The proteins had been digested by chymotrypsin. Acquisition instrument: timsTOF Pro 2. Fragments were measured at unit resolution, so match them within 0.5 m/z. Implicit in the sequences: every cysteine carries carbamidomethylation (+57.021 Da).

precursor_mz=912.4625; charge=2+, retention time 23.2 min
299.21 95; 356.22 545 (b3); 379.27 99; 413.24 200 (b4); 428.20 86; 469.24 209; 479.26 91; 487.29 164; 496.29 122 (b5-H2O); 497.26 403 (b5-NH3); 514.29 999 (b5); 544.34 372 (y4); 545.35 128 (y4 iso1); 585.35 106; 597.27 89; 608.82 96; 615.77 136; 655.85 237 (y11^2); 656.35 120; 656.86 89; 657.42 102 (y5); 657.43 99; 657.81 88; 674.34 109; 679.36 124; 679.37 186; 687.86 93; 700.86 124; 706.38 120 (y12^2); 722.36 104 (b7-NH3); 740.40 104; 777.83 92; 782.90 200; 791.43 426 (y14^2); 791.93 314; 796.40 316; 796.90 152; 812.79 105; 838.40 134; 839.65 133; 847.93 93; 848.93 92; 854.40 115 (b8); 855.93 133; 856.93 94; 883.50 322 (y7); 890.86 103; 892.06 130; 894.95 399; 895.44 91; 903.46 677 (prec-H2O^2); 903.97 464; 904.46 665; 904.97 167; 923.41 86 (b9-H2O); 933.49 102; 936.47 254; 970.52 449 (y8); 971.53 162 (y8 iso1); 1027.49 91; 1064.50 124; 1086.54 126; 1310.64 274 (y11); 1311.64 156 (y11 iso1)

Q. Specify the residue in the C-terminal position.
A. Leucine or isoleucine, symbol L/I.

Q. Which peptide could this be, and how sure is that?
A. NQLGTPQDSPELRQQL
Match probability: 99%

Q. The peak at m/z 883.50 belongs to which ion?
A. At m/z 883.50: y7, corresponding to the last 7 residues (PELRQQL), charge 1+.

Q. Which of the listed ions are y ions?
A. y4, y5, y7, y8, y11, y12 and y14.

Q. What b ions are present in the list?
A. b3, b4, b5 and b8.

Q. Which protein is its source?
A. Syntaxin-7 (STX7, O15400), residues 37 to 52.